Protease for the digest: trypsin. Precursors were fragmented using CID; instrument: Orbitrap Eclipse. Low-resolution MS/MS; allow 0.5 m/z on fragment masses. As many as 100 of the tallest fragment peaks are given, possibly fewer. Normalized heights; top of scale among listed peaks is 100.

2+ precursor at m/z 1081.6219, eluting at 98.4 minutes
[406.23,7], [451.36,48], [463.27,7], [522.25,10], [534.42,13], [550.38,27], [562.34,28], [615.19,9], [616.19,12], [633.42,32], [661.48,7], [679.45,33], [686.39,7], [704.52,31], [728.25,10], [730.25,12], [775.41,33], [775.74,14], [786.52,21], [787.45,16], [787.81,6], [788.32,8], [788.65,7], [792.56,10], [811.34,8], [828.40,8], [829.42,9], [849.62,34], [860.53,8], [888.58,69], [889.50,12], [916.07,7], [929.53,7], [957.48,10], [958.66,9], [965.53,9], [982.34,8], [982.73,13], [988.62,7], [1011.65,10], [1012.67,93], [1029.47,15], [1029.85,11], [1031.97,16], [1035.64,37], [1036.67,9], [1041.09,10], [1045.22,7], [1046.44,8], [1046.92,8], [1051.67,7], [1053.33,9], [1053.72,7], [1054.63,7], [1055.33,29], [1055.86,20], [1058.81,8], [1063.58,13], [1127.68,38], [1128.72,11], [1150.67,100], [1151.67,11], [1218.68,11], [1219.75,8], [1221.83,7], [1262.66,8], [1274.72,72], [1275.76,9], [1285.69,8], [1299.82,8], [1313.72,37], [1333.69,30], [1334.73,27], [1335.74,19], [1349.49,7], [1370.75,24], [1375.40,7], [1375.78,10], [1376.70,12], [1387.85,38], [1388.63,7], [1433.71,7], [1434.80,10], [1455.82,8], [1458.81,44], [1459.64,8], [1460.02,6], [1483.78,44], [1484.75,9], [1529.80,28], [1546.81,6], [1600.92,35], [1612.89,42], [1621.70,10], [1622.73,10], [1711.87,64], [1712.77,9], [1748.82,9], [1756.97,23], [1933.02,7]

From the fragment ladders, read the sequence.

With m/z 1081.6219 and charge 2+, the precursor has a neutral mass of 2161.229 Da.

y ladder as read from the C-terminus, with water plus a proton (19.018) as the base:
y1 451.36: +432.34 = K(+304.21)
y2 550.38: +99.02 = V
y3 679.45: +129.07 = E
y4 792.56: +113.11 = L/I
y5 849.62: +57.06 = G
y6 1012.67: +163.05 = Y
y7 1127.68: +115.01 = D
y8 1274.72: +147.04 = F
y9 1387.85: +113.13 = L/I
y10 1458.81: +70.96 = A
y11 1529.80: +70.99 = A
y12 1600.92: +71.12 = A
y ion 1756.97: +156.05 = tentatively R, or G + V, order unknown
Final y -> MH+: 405.27 = T with the terminal +304.21

b ladder, starting at 1.007 for a proton, read from the N-terminus:
b1 406.23: +405.22 = T with the terminal +304.21
b2 463.27: +57.04 = G
b3 562.34: +99.07 = V
b4 633.42: +71.08 = A
b5 704.52: +71.10 = A
b6 775.41: +70.89 = A
b7 888.58: +113.17 = L/I
b8 1035.64: +147.06 = F
b9 1150.67: +115.03 = D
b10 1313.72: +163.05 = Y
b11 1370.75: +57.03 = G
b12 1483.78: +113.03 = L/I
b13 1612.89: +129.11 = E
b14 1711.87: +98.98 = V
Step from the final b ion to the whole peptide (MH+ - H2O): 432.36 = K(+304.21)

Spectrum assigned to [TMTpro]-TGVAAALFDYGIEVK[TMTpro] (calc. 2161.228 Da). The mass differences alone cannot distinguish L from I.

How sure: firm
Interpreted peaks: 406.23 is b1 | 451.36 is y1 | 463.27 is b2 | 534.42 is a3 | 550.38 is y2 | 562.34 is b3 | 633.42 is b4 | 661.48 is y3-H2O | 679.45 is y3 | 686.39 is b5-H2O | 704.52 is b5 | 775.41 is b6 | 792.56 is y4 | 849.62 is y5 | 860.53 is a7 | 888.58 is b7 | 889.50 is b7 isotope | 1012.67 is y6 | 1035.64 is b8 | 1036.67 is b8 isotope | 1127.68 is y7 | 1128.72 is y7 isotope | 1150.67 is b9 | 1151.67 is b9 isotope | 1274.72 is y8 | 1275.76 is y8 isotope | 1285.69 is a10 | 1313.72 is b10 | 1370.75 is b11 | 1387.85 is y9 | 1455.82 is a12 | 1458.81 is y10 | 1459.64 is y10 isotope | 1483.78 is b12 | 1484.75 is b12 isotope | 1529.80 is y11 | 1600.92 is y12 | 1612.89 is b13 | 1711.87 is b14 | 1712.77 is b14 isotope | 1756.97 is y14